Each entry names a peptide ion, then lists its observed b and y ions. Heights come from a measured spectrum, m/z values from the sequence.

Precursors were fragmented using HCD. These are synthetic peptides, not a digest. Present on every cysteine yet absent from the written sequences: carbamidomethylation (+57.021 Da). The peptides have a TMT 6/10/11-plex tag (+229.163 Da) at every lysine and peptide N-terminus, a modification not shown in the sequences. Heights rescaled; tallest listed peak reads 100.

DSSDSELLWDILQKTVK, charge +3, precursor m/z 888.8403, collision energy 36
```
	345.20; 26 = b1+
	376.28; 85 = y1+
	432.23; 13 = b2+
	467.33; 18 = y4++
	475.34; 20 = y2+
	519.26; 7 = b3+
	531.36; 24 = y5++
	576.39; 39 = y3+
	587.90; 26 = y6++
	634.29; 63 = b4+
	644.44; 100 = y7++
	701.96; 16 = y8++
	721.32; 11 = b5+
	794.99; 23 = y9++
	850.36; 59 = b6+
	851.54; 11 = y10++
	908.08; 11 = y11++
	933.65; 29 = y4+
	963.45; 85 = b7+
	972.60; 4 = y12++
	1016.12; 25 = y13++
	1045.06; 20 = b14++
	1061.71; 26 = y5+
	1076.53; 67 = b8+
	1095.59; 13 = b15++
	1117.15; 6 = y15++
	1145.12; 8 = b16++
	1160.66; 12 = y16++
	1174.79; 33 = y6+
	1262.61; 9 = b9+
	1287.88; 9 = y7+
	1377.64; 51 = b10+
	1402.90; 15 = y8+
	1490.72; 8 = b11+
	1588.98; 6 = y9+
```

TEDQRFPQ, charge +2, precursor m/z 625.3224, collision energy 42
```
	147.08; 24 = y1+
	244.13; 95 = y2+
	331.22; 16 = b1+
	391.20; 14 = y3+
	430.23; 40 = b5++
	460.26; 28 = b2+
	547.30; 17 = y4+
	552.29; 4 = b7++
	575.29; 100 = b3+
	675.36; 85 = y5+
	703.35; 17 = b4+
	790.38; 6 = y6+
```

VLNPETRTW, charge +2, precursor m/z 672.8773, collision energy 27
```
	205.10; 10 = y1+
	306.14; 13 = y2+
	329.24; 45 = b1+
	442.32; 30 = b2+
	452.22; 2 = y7++
	520.31; 39 = b7++
	556.37; 61 = b3+
	563.29; 100 = y4+
	570.83; 27 = b8++
	782.46; 99 = b5+
	789.39; 47 = y6+
	883.51; 11 = b6+
	903.43; 35 = y7+
	1016.52; 68 = y8+
```

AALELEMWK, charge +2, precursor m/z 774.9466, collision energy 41
```
	301.21; 76 = b1+
	372.24; 93 = b2+
	376.28; 64 = y1+
	485.33; 51 = b3+
	562.36; 44 = y2+
	614.37; 100 = b4+
	693.40; 26 = y3+
	727.46; 38 = b5+
	822.44; 16 = y4+
	856.50; 67 = b6+
	935.52; 13 = y5+
	987.54; 18 = b7+
	1064.56; 7 = y6+
	1173.62; 2 = b8+
	1177.65; 6 = y7+
	1248.69; 4 = y8+
```

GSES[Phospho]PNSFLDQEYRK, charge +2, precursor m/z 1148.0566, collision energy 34
```
	287.19; 22 = b1+
	374.22; 28 = b2+
	376.28; 100 = y1+
	503.27; 61 = b3+
	532.38; 13 = y2+
	695.44; 44 = y3+
	813.43; 16 = y11++
	824.48; 7 = y4+
	881.36; 5 = b6+
	952.54; 96 = y5+
	1067.57; 19 = y6+
	1180.65; 8 = y7+
	1327.72; 7 = y8+
	1414.75; 8 = y9+
	1625.85; 34 = y11+
```